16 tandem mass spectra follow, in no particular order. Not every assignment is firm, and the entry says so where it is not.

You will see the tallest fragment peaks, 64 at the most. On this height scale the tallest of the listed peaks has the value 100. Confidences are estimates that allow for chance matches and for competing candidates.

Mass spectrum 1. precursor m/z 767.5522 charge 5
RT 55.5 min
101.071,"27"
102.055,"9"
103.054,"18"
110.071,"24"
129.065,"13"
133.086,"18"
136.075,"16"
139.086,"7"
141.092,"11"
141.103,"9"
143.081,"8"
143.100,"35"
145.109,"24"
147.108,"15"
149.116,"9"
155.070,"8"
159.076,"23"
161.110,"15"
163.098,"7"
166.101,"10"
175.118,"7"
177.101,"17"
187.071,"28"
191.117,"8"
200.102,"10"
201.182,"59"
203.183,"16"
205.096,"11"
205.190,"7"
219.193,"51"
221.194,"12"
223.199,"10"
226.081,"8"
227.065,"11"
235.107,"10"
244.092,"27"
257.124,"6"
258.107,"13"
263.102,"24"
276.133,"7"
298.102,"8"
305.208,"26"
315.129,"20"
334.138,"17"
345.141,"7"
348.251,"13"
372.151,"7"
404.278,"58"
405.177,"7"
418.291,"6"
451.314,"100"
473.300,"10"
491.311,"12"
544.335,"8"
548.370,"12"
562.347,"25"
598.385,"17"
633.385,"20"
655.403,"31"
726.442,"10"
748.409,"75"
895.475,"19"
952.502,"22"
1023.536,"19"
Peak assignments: y1 (451.314), y2 (598.385), y3 (655.403), y4 (726.442), b1 (404.278), b2 (491.311), b3 (562.347), b4 (633.385), b5 (748.409), b6 (895.475), b7 (952.502), b8 (1023.536), b2-H2O (473.300), b3-H2O (544.335), int(DAG) (244.092), int(GAQ) (257.124), int(AAD) (258.107), int(FGA) (276.133), int(AQD) (315.129), int(ADF) (334.138), int(SAAD) (345.141), int(GAQD) (372.151), int(AADF) (405.177), imm(Q) (101.071), imm(E) (102.055), imm(H) (110.071), tag ion (305.208)
ID: (itraq8)-VSAADFGAQDAFDAADSSAESTHAQAS(ph)DAGFK(itraq8), probability 0.45; (itraq8)-VSAADFGAQDAFDAADS(ph)SAESTHAQASDAGFK(itraq8), probability 0.10; (itraq8)-VSAADFGAQDAFDAADSSAES(ph)THAQASDAGFK(itraq8), probability 0.10; (itraq8)-VSAADFGAQDAFDAADSS(ph)AESTHAQASDAGFK(itraq8), probability 0.10
Localization is not certain.
Measured neutral mass: 3832.725 Da

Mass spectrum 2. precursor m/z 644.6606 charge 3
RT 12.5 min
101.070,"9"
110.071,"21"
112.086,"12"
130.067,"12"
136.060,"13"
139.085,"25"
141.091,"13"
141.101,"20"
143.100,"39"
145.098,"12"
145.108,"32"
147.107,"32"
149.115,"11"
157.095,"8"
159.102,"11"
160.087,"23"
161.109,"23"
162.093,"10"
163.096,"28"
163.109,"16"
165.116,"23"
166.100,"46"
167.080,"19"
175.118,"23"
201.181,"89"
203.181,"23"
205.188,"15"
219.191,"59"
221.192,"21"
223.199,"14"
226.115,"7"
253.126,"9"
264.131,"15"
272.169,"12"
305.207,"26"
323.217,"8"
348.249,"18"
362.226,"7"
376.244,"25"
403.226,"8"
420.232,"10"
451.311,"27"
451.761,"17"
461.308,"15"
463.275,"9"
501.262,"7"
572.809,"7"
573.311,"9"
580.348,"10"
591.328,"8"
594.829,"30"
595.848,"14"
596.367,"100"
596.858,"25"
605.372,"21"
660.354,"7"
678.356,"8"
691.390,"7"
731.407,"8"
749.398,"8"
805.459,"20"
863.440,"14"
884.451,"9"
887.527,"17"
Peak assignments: y1 (451.311), y2 (580.348), y4 (805.459), y5^2 (451.761), b1 (376.244), b2 (463.275), b3 (591.328), b4 (678.356), b5 (749.398), b6 (863.440), b4-H2O (660.354), a1 (348.249), imm(Q) (101.070), tag ion (305.207)
ID: (itraq8)-ASQSANS(ph)PPQEK(itraq8), probability 0.90
Modified residues: an iTRAQ 8-plex tag on the N-terminus, phosphorylation on S7 and an iTRAQ 8-plex tag on K12
From protein: Insulator su(Hw) mRNA adaptor, isoform B (Isha, A8DYK5)
Measured neutral mass: 1930.960 Da

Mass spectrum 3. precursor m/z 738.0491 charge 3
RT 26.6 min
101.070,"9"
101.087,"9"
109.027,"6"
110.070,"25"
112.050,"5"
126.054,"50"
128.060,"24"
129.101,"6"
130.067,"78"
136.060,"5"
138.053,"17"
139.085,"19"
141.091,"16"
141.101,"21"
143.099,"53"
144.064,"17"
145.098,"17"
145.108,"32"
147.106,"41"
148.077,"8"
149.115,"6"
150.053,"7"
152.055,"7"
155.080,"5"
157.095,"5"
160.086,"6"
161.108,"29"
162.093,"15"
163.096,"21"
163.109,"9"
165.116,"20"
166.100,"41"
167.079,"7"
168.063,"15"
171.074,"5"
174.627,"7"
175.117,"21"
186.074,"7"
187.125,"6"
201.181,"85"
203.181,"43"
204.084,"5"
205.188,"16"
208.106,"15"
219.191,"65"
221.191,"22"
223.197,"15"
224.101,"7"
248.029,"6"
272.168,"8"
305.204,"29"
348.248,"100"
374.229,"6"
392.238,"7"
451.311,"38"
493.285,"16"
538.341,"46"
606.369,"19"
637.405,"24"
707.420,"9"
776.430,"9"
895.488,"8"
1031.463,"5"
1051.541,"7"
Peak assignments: y1 (451.311), y2 (538.341), y3 (637.405), b1 (392.238), b2 (493.285), b3 (606.369), b6 (895.488), b5-H2O (776.430), b8-H3PO4 (1051.541)
ID: (itraq8)-STITSTSS(ph)PGSNAVSK(itraq8), probability 0.50; (itraq8)-STITSTS(ph)SPGSNAVSK(itraq8), probability 0.25; (itraq8)-STITSTSSPGS(ph)NAVSK(itraq8), probability 0.05; (itraq8)-STITS(ph)TSSPGSNAVSK(itraq8), probability 0.05
Localization is not certain.
From protein: LD23835p (BubR1, Q7KN56)
Measured neutral mass: 2211.125 Da

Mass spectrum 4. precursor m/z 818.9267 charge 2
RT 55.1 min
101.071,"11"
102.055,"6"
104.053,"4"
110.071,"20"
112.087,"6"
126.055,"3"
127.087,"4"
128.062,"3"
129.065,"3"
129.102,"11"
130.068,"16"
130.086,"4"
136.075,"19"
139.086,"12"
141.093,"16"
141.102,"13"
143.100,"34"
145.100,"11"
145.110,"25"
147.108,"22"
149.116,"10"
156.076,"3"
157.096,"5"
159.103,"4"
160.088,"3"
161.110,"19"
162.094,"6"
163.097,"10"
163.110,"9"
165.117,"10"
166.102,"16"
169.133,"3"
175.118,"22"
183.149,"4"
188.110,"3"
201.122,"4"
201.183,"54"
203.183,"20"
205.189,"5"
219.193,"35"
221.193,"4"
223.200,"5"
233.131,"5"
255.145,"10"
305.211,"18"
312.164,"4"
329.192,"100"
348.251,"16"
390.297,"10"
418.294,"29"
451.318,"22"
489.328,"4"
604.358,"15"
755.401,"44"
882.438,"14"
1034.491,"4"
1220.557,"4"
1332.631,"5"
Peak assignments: y1 (175.118), y3 (329.192), y7 (755.401), b1 (418.294), b2 (489.328), b3 (604.358), b5 (882.438), y2-NH3 (255.145), y3-NH3 (312.164), a1 (390.297), imm(R-NH3) (112.087), imm(Y) (136.075), tag ion (305.211)
ID: (itraq8)-IADYDPLTDGPR, probability 0.99
Modified residues: an iTRAQ 8-plex tag on the N-terminus
From protein: LIM and SH3 domain protein Lasp (Lasp, Q8I7C3)
Measured neutral mass: 1635.839 Da

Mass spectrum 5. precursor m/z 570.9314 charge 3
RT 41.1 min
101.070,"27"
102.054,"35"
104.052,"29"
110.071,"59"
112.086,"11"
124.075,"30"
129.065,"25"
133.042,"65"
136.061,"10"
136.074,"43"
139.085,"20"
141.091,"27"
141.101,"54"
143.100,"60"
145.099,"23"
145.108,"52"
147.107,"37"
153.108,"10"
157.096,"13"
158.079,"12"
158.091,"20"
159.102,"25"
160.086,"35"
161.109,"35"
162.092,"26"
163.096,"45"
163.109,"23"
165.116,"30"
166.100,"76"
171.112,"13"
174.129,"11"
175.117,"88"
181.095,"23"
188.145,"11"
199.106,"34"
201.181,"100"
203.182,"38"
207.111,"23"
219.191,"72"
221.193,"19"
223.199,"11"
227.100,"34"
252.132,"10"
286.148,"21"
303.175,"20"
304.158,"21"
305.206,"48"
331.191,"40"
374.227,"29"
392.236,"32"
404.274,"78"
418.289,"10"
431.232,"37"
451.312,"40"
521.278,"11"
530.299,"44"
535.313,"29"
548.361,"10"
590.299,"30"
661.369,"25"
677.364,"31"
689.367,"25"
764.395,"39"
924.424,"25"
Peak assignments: y1 (175.117), y2 (303.175), y3 (431.232), y4 (530.299), y5 (677.364), y6 (764.395), y7 (924.424), b1 (392.236), b2 (521.278), y1-NH3 (158.091), y2-NH3 (286.148), b3-H3PO4 (590.299), b4-H3PO4 (689.367), imm(Q) (101.070), imm(E) (102.054), imm(R-NH3) (112.086), imm(C(cam)) (133.042), tag ion (305.206)
ID: (itraq8)-SES(ph)VC(cam)SFVQQR, probability 0.98
Modified residues: an iTRAQ 8-plex tag on the N-terminus, phosphorylation on S3 and carbamidomethylation on C5
Measured neutral mass: 1709.772 Da

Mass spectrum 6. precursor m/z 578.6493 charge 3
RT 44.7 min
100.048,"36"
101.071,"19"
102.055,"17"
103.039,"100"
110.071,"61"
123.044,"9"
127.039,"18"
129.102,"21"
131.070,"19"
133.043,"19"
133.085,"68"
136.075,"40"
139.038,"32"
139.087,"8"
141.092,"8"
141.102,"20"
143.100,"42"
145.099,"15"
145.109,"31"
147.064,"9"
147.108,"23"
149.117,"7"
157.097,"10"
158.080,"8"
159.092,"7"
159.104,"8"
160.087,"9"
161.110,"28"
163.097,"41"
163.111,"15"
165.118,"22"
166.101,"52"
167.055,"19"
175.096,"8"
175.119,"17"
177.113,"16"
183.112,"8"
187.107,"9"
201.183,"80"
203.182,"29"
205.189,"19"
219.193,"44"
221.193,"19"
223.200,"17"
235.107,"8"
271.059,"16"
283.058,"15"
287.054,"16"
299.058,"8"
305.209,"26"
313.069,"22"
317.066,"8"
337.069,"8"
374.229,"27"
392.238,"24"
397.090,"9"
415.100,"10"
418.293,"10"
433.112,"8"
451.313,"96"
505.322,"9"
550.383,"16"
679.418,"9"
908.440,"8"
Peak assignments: y1 (451.313), y2 (550.383), y3 (679.418), b1 (392.238), b2 (505.322), b5 (908.440), imm(Q) (101.071), imm(E) (102.055), imm(C(cam)) (133.043), tag ion (305.209)
ID: (itraq8)-SIC(cam)QDFEVK(itraq8), probability 0.90
Modified residues: an iTRAQ 8-plex tag on the N-terminus, carbamidomethylation on C3 and an iTRAQ 8-plex tag on K9
From protein: Thioredoxin domain-containing protein 5 homolog (prtp, Q9VYV3)
Measured neutral mass: 1732.926 Da

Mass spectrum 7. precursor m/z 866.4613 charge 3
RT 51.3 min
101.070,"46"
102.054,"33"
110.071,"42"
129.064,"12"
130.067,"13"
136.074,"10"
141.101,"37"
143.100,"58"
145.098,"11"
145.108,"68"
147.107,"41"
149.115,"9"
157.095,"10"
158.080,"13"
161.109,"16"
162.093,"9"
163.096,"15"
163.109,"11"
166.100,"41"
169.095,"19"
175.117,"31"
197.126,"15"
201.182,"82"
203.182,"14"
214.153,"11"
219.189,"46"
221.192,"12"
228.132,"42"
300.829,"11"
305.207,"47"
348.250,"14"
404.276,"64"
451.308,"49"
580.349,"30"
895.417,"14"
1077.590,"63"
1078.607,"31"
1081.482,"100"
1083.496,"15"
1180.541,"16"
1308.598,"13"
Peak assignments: y1 (451.308), y2 (580.349), y7 (1077.590), b1 (404.276), b6 (895.417), b8 (1081.482), b9 (1180.541), b10 (1308.598), imm(Q) (101.070), imm(E) (102.054), tag ion (305.207)
ID: (itraq8)-VSSSDDGEVQIVPASELEK(itraq8), probability 0.90
Modified residues: an iTRAQ 8-plex tag on the N-terminus and an iTRAQ 8-plex tag on K19
Measured neutral mass: 2596.362 Da

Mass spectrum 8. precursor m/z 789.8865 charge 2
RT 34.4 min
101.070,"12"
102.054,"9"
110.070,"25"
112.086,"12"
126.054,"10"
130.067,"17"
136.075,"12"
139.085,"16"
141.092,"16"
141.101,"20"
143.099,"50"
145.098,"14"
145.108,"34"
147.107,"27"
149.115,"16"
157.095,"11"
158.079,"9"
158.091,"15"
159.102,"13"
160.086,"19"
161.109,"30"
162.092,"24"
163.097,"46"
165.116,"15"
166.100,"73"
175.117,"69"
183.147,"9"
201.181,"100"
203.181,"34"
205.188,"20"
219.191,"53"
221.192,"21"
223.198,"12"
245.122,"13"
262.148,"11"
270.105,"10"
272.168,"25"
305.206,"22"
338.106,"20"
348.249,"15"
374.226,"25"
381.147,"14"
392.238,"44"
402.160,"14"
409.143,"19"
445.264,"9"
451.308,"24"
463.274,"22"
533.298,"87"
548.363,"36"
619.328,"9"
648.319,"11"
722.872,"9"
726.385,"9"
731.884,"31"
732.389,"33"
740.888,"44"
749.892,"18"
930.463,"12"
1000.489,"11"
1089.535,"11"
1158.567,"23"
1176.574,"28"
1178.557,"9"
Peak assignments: y1 (175.117), y2 (262.148), y5 (533.298), y6 (648.319), b1 (392.238), b2 (463.274), y1-NH3 (158.091), y2-NH3 (245.122), y11-H3PO4 (1089.535), b2-H2O (445.264), b4-H3PO4 (619.328), p-H3PO4^2 (740.888), imm(R-NH3) (112.086), tag ion (305.206)
ID: (itraq8)-SASS(ph)TLDASISR, probability 0.55; (itraq8)-SAS(ph)STLDASISR, probability 0.30; (itraq8)-SASST(ph)LDASISR, probability 0.15
Localization is not certain.
From protein: Phosphatidylinositol 4-phosphate 5-kinase type-1 sktl (sktl, Q9W2R3)
Measured neutral mass: 1577.758 Da

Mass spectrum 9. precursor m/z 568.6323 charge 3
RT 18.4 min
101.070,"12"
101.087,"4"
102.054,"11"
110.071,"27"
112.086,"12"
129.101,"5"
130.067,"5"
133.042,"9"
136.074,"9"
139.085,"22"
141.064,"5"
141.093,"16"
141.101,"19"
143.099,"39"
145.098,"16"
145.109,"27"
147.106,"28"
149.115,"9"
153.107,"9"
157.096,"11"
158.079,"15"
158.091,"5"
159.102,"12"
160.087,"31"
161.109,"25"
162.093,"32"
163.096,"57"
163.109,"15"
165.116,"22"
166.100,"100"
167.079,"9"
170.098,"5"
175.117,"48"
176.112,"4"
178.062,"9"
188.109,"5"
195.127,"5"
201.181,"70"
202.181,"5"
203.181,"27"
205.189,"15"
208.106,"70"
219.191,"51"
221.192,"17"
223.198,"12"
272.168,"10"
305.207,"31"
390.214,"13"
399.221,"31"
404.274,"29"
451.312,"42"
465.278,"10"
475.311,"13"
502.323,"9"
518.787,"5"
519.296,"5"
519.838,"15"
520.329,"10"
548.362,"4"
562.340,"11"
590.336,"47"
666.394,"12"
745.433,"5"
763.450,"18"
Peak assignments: y1 (451.312), y3 (666.394), y4 (763.450), b1 (404.274), b2 (475.311), b3 (590.336), y4-H2O (745.433), a3 (562.340), imm(Q) (101.070), tag ion (305.207)
ID: (itraq8)-VADSS(ph)PPSQK(itraq8), probability 0.80; (itraq8)-VADS(ph)SPPSQK(itraq8), probability 0.05
Localization is not certain.
From protein: Nucleosomal histone kinase 1 (ball, Q7KRY6)
Measured neutral mass: 1702.875 Da

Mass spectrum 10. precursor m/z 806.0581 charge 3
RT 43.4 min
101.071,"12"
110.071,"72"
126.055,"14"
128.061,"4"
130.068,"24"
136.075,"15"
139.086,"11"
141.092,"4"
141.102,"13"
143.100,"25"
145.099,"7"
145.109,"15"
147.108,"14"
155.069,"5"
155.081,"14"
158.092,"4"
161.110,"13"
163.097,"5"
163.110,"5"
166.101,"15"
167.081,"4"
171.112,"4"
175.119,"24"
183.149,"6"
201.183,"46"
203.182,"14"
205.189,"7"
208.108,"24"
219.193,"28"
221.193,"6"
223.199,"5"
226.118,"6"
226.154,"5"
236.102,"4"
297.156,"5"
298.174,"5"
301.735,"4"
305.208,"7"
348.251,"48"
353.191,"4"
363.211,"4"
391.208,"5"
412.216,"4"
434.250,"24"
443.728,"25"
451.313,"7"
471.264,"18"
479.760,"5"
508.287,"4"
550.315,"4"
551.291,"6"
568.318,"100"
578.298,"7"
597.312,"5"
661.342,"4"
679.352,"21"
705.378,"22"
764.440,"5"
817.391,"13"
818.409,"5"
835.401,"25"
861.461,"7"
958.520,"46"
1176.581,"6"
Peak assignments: y1 (175.119), y4 (471.264), y5 (568.318), y6 (705.378), y6^2 (353.191), y8 (861.461), y9 (958.520), y9^2 (479.760), y11 (1176.581), b1 (434.250), b3 (578.298), b4 (679.352), y1-NH3 (158.092), y5-NH3 (551.291), y15-NH3^2 (817.391), b4-H2O (661.342), b6-H3PO4 (835.401), a3 (550.315), int(PG) (155.081), int(PAQ) (297.156), int(PLS) (298.174), int(PGVH) (391.208), imm(Q) (101.071), imm(H) (110.071), tag ion (305.208)
ID: (itraq8)-ESGTSS(ph)PPLSMPGVHPPAQR, probability 0.75; (itraq8)-ESGTS(ph)SPPLSMPGVHPPAQR, probability 0.20
Localization is not certain.
From protein: Without children, isoform B (woc, A8JRE3)
Measured neutral mass: 2415.152 Da

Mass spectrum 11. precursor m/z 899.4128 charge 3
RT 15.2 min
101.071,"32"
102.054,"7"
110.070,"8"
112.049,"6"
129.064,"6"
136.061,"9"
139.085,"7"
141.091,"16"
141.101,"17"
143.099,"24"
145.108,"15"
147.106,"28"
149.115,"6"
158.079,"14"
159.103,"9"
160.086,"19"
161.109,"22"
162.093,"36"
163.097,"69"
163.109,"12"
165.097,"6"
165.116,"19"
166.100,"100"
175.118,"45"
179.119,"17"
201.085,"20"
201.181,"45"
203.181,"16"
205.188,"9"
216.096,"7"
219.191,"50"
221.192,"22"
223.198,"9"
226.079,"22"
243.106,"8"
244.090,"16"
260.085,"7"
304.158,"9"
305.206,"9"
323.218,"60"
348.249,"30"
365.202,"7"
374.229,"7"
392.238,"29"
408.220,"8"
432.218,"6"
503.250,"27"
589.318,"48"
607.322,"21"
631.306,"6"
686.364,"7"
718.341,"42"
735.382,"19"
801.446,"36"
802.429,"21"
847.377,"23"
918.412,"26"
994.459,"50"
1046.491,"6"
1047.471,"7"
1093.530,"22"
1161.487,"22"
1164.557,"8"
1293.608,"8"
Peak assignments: y1 (175.118), y2 (304.158), y3 (432.218), y4 (503.250), y5 (631.306), y6 (718.341), y7 (847.377), y8 (918.412), y9 (1046.491), y10 (1161.487), b1 (392.238), b3 (607.322), b4 (735.382), b7 (994.459), b8 (1093.530), b9 (1164.557), b10 (1293.608), b3-H2O (589.318), int(SGD) (260.085), imm(Q) (101.071), imm(E) (102.054), tag ion (305.206)
ID: (itraq8)-SSQQSGDVAENQDQAESQAQER, probability 0.99
Modified residues: an iTRAQ 8-plex tag on the N-terminus
From protein: GH11711p (CG17093, Q9VKT1)
Measured neutral mass: 2695.217 Da

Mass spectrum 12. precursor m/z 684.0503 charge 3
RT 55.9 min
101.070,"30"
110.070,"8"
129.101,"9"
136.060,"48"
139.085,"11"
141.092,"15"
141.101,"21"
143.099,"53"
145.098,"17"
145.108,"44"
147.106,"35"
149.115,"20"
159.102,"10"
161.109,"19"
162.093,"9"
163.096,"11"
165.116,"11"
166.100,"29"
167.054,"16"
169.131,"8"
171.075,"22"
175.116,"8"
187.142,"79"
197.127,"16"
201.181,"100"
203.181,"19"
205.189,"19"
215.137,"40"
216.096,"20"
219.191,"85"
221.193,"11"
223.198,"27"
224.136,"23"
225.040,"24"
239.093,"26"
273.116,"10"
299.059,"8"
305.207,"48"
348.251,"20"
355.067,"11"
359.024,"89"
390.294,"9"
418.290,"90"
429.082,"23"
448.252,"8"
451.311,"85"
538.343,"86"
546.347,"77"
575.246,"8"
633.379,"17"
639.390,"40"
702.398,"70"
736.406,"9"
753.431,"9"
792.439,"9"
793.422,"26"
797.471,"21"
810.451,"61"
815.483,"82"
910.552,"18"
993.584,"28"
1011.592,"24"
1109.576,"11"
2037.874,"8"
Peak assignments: y1 (451.311), y2 (538.343), y3 (639.390), y4 (753.431), y5 (810.451), b1 (418.290), b2 (546.347), b3 (633.379), y4-NH3 (736.406), y5-H2O (792.439), y5-NH3 (793.422), b4-H3PO4 (702.398), b5-H3PO4 (815.483), b7-H2O (1109.576), a1 (390.294), int(GNT) (273.116), imm(Q) (101.070), tag ion (305.207)
ID: (itraq8)-LQSS(ph)LLTLGNTSK(itraq8), probability 0.98
Modified residues: an iTRAQ 8-plex tag on the N-terminus, phosphorylation on S4 and an iTRAQ 8-plex tag on K13
From protein: LP24076p (nis, Q9VQ22)
Measured neutral mass: 2049.129 Da

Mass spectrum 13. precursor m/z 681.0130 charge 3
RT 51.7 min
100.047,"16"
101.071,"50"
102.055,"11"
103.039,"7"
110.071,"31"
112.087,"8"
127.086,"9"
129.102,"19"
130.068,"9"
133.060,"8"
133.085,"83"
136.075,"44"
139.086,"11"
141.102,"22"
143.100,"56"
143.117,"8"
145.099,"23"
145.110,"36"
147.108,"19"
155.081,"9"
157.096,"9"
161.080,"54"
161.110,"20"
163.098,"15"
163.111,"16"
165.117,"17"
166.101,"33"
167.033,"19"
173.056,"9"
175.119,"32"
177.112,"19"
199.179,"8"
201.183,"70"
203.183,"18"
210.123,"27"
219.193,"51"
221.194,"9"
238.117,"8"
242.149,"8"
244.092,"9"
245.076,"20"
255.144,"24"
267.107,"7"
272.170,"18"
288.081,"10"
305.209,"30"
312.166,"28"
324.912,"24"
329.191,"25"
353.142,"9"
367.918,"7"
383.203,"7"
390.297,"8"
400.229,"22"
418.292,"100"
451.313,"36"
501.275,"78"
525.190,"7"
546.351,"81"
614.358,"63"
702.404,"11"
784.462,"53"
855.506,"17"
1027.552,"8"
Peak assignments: y1 (175.119), y2 (272.170), y3 (329.191), y4 (400.229), y5 (501.275), y6 (614.358), y8 (784.462), y9 (855.506), y11 (1027.552), b1 (418.292), b2 (546.351), y2-NH3 (255.144), y3-NH3 (312.166), y4-NH3 (383.203), b4-H3PO4 (702.404), a1 (390.297), int(AGL) (242.149), int(GDA) (244.092), int(DGD) (288.081), imm(Q) (101.071), imm(R-NH3) (112.087), tag ion (305.209)
ID: (itraq8)-LQSS(ph)VDGDAGLITAGPR, probability 0.50; (itraq8)-LQS(ph)SVDGDAGLITAGPR, probability 0.50
Localization is not certain.
Measured neutral mass: 2040.017 Da

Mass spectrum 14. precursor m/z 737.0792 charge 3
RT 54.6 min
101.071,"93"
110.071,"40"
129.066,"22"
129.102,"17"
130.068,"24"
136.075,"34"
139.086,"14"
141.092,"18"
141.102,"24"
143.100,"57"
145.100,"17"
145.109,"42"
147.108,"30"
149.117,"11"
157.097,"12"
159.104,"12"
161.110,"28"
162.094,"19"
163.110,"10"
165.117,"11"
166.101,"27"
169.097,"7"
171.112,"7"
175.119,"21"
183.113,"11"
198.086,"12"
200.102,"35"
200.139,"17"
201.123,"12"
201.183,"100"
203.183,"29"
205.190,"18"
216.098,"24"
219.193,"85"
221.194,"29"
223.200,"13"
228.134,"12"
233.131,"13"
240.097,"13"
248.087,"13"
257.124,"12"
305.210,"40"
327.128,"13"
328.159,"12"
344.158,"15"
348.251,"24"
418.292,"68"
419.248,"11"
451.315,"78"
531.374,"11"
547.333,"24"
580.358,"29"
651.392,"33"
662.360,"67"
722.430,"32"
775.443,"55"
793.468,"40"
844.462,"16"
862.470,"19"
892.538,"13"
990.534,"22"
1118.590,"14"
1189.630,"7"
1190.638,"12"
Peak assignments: y1 (451.315), y2 (580.358), y3 (651.392), y4 (722.430), y5 (793.468), y6 (892.538), b1 (418.292), b2 (547.333), b3 (662.360), b4 (775.443), b5 (862.470), b6 (990.534), b7 (1118.590), b8 (1189.630), b5-H2O (844.462), int(QQA) (328.159), imm(Q) (101.071), tag ion (305.210)
ID: (itraq8)-IEDLSQQAQVAAAEK(itraq8), probability 0.99
Modified residues: an iTRAQ 8-plex tag on the N-terminus and an iTRAQ 8-plex tag on K15
From protein: Nascent polypeptide-associated complex subunit alpha (Nacalpha, Q94518)
Measured neutral mass: 2208.216 Da

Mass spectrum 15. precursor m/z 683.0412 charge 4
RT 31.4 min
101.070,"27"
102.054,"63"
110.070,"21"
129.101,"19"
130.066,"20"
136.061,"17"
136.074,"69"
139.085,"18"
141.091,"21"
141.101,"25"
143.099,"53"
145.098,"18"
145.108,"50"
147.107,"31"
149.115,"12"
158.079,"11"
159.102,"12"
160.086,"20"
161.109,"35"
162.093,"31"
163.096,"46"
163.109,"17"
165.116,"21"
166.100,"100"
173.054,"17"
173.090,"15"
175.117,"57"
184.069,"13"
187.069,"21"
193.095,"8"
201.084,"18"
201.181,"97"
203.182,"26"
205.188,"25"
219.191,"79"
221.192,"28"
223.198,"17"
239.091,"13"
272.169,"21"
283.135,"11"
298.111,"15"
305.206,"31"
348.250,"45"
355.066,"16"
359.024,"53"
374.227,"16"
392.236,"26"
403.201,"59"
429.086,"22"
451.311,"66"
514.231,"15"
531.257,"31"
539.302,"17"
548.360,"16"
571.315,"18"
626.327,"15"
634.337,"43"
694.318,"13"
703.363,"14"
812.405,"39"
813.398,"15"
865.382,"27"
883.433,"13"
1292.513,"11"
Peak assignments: y1 (175.117), y4 (403.201), y5 (531.257), y6 (694.318), y9 (865.382), b1 (392.236), b2 (539.302), b5 (812.405), b6 (883.433), y5-NH3 (514.231), imm(Q) (101.070), imm(E) (102.054), imm(Y) (136.074)
ID: (itraq8)-SFSGEAEGDGVGGS(ph)GGEGGGYQGGNR, probability 0.80; (itraq8)-SFS(ph)GEAEGDGVGGSGGEGGGYQGGNR, probability 0.05
Localization is not certain.
Measured neutral mass: 2728.136 Da

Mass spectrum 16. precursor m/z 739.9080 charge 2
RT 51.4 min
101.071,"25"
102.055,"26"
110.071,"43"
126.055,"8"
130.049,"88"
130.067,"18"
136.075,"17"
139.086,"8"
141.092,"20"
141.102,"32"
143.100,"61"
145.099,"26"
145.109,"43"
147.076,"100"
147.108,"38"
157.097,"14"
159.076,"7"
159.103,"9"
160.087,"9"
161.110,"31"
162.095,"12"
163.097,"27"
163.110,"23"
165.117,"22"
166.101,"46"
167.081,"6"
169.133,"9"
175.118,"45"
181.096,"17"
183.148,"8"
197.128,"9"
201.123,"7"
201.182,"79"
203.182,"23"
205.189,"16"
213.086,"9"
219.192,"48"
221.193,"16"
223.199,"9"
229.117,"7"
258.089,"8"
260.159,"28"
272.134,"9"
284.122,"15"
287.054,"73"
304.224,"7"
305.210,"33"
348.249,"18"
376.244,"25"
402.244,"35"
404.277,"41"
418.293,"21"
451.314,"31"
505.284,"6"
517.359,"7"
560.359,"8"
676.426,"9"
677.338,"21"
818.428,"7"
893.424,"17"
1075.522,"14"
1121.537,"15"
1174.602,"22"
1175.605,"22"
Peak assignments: y1 (175.118), y3 (402.244), y7 (818.428), y9 (1075.522), b1 (404.277), y2-NH3 (272.134), imm(Q) (101.071), imm(E) (102.055), tag ion (305.210)
ID: (itraq8)-VQELTSDLNR, probability 0.90
Modified residues: an iTRAQ 8-plex tag on the N-terminus
From protein: Endoplasmic reticulum transmembrane protein (Dmel\CG13887, Q9W0M4)
Measured neutral mass: 1477.801 Da

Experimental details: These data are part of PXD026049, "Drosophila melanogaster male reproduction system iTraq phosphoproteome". Source species: Drosophila melanogaster. Conditions of this sample: material: male reproductive system (testis, accessory gland, ejaculatory duct, ejaculatory bulb); extract: TiO2 phosphopeptide enrichment; mixed conditions: Wolbachia wMel-infected and uninfected males, 3 replicates each. Digestion protease: trypsin. Fragmentation was carried out by HCD, with Q Exactive HF as the instrument.